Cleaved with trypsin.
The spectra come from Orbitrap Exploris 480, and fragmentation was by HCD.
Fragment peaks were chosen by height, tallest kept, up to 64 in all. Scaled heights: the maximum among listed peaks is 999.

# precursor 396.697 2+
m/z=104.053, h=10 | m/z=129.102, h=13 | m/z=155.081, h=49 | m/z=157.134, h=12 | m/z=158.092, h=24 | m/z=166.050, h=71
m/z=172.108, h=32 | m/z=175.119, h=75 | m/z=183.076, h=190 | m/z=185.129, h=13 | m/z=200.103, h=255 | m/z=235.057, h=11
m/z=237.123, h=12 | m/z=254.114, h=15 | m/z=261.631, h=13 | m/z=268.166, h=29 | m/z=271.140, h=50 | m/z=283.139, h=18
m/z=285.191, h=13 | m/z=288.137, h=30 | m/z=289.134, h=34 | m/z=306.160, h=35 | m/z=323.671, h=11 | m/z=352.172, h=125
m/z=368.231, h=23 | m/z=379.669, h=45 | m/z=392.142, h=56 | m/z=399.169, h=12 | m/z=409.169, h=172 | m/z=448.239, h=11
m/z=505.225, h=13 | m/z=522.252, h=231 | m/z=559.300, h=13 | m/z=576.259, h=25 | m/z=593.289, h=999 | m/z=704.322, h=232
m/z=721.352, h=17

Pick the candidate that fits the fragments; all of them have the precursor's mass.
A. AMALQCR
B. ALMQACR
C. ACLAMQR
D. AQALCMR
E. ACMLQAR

D, that is, AQALCMR.

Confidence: 0.99
Identified fragments: 593.289 y5, 200.103 b2, 704.322 y6-NH3, 522.252 y4, 183.076 b2-NH3, 409.169 y3, 175.119 y1, 392.142 y3-NH3, 271.140 b3, 306.160 y2, 289.134 y2-NH3, 172.108 a2, 288.137 internal-ALC, 576.259 y5-NH3, 158.092 y1-NH3, 721.352 y6, 254.114 b3-NH3, 185.129 internal-AL, 261.631 y4 2+, 505.225 y4-NH3, 157.134 internal-AL-CO, 235.057 internal-CM, 104.053 immonium M